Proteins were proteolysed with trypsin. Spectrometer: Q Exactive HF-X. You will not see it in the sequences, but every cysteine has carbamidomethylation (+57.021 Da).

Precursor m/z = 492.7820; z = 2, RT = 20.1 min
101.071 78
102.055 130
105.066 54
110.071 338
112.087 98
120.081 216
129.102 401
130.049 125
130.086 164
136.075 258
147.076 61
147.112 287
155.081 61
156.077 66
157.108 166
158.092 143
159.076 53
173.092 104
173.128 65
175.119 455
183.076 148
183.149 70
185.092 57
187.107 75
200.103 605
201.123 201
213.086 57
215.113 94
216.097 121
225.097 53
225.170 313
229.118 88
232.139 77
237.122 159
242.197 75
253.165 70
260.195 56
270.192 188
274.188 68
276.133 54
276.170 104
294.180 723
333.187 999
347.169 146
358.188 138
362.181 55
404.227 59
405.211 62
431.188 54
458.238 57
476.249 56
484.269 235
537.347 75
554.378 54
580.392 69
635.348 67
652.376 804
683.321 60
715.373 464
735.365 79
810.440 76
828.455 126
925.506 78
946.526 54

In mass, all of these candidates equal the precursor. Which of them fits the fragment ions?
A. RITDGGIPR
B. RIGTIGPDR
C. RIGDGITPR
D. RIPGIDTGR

Choice D, RIPGIDTGR.

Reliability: high
Annotated peaks:
imm. R-NH3	112.087
internal PG	155.081
y1-H2O	157.108
y1-NH3	158.092
internal TG	159.076
y1	175.119
internal ID-CO	201.123
y2-NH3	215.113
y4-NH3 2+	216.097
internal ID	229.118
y2	232.139
a2	242.197
b2-NH3	253.165
b2	270.192
y3	333.187
y7 2+	358.188
y4-NH3	431.188
precursor-NH3 2+	484.269
b5	537.347
b6-NH3	635.348
b6	652.376
y7	715.373
b8	810.440
y8	828.455